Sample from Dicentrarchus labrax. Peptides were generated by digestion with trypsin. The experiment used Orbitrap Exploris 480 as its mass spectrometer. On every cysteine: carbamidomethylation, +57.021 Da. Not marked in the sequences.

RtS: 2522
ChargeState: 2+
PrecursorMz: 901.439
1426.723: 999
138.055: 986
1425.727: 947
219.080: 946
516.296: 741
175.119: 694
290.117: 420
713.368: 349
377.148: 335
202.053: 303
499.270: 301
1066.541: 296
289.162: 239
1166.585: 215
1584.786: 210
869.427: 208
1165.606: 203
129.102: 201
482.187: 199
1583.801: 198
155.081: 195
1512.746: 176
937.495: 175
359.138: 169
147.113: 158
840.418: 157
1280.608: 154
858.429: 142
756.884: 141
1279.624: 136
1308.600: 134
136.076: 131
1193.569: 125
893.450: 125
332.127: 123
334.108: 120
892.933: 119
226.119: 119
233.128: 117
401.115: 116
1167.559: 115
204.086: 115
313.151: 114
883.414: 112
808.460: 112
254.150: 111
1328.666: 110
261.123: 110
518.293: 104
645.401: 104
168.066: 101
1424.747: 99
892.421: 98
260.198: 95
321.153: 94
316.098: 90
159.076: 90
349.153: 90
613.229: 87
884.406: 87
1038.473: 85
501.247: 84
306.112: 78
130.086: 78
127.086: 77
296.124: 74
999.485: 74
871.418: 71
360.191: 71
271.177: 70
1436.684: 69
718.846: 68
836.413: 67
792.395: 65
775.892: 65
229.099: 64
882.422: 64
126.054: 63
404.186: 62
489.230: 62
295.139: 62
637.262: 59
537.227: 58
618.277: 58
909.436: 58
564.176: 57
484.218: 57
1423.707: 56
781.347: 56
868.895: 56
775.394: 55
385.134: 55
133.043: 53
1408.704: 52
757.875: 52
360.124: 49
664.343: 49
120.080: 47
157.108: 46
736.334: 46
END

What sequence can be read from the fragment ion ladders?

For the precursor at m/z 901.439 in charge state 2+, the neutral mass is 1800.863 Da.

For the y series, read from the C-terminus and start from water plus a proton (19.018):
y1 147.113: +128.095 = K
y2 260.198: +113.085 = L/I
y? 645.401: +385.203 = residues not identified by this step
y? 808.460: +163.059 = Y
y? 937.495: +129.035 = E
y? 1066.541: +129.046 = E
y? 1165.606: +99.065 = V
y? 1328.666: +163.060 = Y
y? 1425.727: +97.061 = P
y? 1512.746: +87.019 = S
y? 1583.801: +71.055 = A
Mass difference, last y ion to MH+: 218.07 = a gap consistent with A + M(+15.99), or M + S

In the b series, reading runs from the N-terminus and begins at a proton (1.007):
b2 219.080: +218.073 = a gap consistent with A + M(+15.99), or M + S
b3 290.117: +71.037 = A
b4 377.148: +87.031 = S
b6 637.262: +260.114 = a gap consistent with L/I + M(+15.99), or P + Y
b7 736.334: +99.072 = V

From these steps alone: (218.073 Da)ASPYVEEY(385.203 Da)LK. Leu and Ile weigh the same, so both are written L.

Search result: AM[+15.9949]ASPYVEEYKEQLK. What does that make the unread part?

Gap 218.073 -> AM[+15.9949] (218.073)
Gap 385.203 -> KEQ (385.196)
Total: 1800.860 Da calculated, 1800.863 Da from the precursor.

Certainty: near certain
Interpreted peaks: y1-H2O = 129.102, y1-NH3 = 130.086, immonium Y = 136.076, y1 = 147.113, b2-CH4SO = 155.081, b2 = 219.080, b3-CH4SO = 226.119, y2 = 260.198, b3 = 290.117, int(M[+15.9949]AS) = 306.112, b4-CH4SO = 313.151, a4 = 349.153, b4-H2O = 359.138, int(PYV) = 360.191, b4 = 377.148, int(PYVE) = 489.230, int(PYVEE) = 618.277, b6 = 637.262, y5 = 645.401, y11++ = 713.368, b7 = 736.334, y12++ = 756.884, y13++ = 792.395, y6 = 808.460, prec-H2O++ = 892.421, prec-NH3++ = 892.933, y7 = 937.495, y8 = 1066.541, y9 = 1165.606, y10 = 1328.666, y11-NH3 = 1408.704, y11 = 1425.727, y11 isotope = 1426.723, y12 = 1512.746, y13 = 1583.801